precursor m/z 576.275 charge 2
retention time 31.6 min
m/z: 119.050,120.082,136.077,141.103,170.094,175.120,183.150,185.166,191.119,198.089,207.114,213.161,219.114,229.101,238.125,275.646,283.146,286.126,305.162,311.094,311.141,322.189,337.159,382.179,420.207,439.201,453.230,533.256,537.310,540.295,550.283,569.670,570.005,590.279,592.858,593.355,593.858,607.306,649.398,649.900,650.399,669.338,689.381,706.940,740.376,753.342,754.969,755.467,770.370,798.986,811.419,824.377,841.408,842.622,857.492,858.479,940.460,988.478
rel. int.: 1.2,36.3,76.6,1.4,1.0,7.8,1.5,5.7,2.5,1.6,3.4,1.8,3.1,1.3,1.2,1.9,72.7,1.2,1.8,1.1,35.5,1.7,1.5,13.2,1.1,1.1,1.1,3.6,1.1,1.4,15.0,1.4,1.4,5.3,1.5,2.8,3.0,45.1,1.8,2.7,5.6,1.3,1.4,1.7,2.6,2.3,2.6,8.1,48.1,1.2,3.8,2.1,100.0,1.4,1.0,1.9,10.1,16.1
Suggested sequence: YFAYGPMFR (confident)
Modified residues: none | Calculated mass: 1150.5270 Da | Backbone bonds with an ion: 8 of 8
Marked peaks:
imm. F 120.082
imm. Y 136.077
y1 175.120
internal-FA-CO 191.119
internal-FA 219.114
internal-PM 229.101
y4++ 275.646
a2 283.146
internal-GPM 286.126
y2-NH3 305.162
b2 311.141
y2 322.189
b3 382.179
internal-FAYG 439.201
y3 453.230
y4-NH3 533.256
y4 550.283
y5-NH3 590.279
y5 607.306
y6-NH3 753.342
y6 770.370
y7-NH3 824.377
y7 841.408
y8 988.478
Probable second peptide in the scan: VIEAAEFFAR, 2+, precursor 576.81. Ions: b2 213.161, y4 540.295, y5 669.338, y6 740.376, y7 811.419, y8 940.460

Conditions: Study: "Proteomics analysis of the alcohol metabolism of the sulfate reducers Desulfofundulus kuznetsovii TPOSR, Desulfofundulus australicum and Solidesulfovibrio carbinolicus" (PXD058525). Recorded for this sample: material: cells; genotype: wild type; treatment: electron donor: ethanol; dose: 20 mM; medium: sulfate basal medium with cobalt and vitamin B12; time: mid-exponential phase. Protease: trypsin. Which instrument and fragmentation? Orbitrap Exploris 480 and HCD.